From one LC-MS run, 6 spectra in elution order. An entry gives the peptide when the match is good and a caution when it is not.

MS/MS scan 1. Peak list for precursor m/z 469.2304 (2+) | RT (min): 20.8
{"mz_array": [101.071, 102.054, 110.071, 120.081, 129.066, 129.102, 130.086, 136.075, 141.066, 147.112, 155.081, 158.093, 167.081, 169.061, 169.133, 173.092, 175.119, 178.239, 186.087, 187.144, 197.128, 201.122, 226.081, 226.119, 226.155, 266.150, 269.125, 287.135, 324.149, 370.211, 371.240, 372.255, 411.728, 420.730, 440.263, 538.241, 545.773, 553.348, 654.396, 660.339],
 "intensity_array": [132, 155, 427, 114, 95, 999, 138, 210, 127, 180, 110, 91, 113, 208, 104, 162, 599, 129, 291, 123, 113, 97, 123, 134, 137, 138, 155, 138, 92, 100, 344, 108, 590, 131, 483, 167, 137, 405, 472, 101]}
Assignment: ANTLS[+79.9663]PVR
Chance of being right: 90%
Precursor mass error: +3.5 ppm; Bonds covered: 5 of 7; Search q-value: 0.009; Organism: Mus musculus
Interpreted peaks: a2 158.093 | b2-NH3 169.061 | y1 175.119 | b2 186.087 | b3-H2O 269.125 | b3 287.135 | y3 371.240 | y4-H3PO4 440.263 | y4 538.241 | y5-H3PO4 553.348 | y6-H3PO4 654.396

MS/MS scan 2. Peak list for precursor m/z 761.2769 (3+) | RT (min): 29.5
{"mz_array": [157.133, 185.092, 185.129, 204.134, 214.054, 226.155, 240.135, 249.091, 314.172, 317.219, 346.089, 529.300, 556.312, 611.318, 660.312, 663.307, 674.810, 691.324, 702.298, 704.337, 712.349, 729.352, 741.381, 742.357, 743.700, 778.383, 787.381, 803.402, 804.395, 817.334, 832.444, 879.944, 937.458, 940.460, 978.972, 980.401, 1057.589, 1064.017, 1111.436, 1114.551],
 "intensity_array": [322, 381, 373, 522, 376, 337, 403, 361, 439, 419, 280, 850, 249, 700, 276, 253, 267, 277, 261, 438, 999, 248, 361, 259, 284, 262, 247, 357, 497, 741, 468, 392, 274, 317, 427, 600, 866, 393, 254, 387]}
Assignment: unidentified

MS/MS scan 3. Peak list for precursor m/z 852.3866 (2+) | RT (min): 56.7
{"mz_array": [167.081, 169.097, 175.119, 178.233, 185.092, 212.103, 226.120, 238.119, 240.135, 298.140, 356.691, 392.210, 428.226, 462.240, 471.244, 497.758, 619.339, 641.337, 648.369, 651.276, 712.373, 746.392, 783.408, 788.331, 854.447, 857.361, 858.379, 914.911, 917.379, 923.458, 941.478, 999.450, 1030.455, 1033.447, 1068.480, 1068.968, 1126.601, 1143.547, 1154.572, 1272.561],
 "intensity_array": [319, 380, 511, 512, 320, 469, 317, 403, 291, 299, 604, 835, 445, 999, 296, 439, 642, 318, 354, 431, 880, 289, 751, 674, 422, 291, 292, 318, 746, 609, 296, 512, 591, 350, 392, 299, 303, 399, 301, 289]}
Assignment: none found

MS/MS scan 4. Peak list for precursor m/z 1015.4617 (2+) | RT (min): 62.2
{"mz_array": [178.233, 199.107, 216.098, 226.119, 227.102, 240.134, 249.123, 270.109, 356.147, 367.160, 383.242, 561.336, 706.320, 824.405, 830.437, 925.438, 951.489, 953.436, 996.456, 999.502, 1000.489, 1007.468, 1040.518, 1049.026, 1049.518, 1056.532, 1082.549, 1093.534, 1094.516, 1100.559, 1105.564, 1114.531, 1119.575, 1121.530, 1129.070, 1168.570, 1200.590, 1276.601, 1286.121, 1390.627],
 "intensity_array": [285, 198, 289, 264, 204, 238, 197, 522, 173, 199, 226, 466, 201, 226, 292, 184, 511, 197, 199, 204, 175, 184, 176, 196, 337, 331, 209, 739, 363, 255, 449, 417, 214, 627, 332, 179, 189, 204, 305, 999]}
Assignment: no reliable match

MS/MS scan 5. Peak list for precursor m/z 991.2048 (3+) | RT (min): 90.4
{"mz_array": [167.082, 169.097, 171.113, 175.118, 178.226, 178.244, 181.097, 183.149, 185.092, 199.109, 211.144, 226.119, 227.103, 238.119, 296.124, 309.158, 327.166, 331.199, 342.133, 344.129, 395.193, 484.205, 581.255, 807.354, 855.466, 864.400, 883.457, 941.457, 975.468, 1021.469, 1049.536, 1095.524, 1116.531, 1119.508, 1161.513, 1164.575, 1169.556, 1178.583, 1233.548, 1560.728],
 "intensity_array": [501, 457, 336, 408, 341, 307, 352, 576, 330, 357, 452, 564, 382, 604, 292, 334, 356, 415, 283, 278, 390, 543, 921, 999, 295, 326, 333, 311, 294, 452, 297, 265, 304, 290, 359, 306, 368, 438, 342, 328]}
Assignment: none found

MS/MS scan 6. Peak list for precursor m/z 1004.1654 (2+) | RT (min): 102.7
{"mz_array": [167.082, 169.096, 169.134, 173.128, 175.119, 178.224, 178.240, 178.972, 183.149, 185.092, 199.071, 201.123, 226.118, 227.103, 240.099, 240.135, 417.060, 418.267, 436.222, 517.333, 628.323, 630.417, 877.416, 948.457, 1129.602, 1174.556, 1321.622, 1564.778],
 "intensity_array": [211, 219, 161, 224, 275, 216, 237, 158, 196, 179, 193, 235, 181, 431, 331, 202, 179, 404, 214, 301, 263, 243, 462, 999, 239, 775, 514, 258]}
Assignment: no reliable match

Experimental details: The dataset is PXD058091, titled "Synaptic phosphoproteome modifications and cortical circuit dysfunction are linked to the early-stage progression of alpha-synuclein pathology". Source species: Mus musculus. The sample: strain: C57; material: sensorimotor cortex homogenate; treatment: monomeric alpha-synuclein (control); time: 3 months post-injection; extract: phosphopeptide enrichment (PolyMAC). The digest was prepared with trypsin. Instrument: Orbitrap Fusion Lumos, HCD.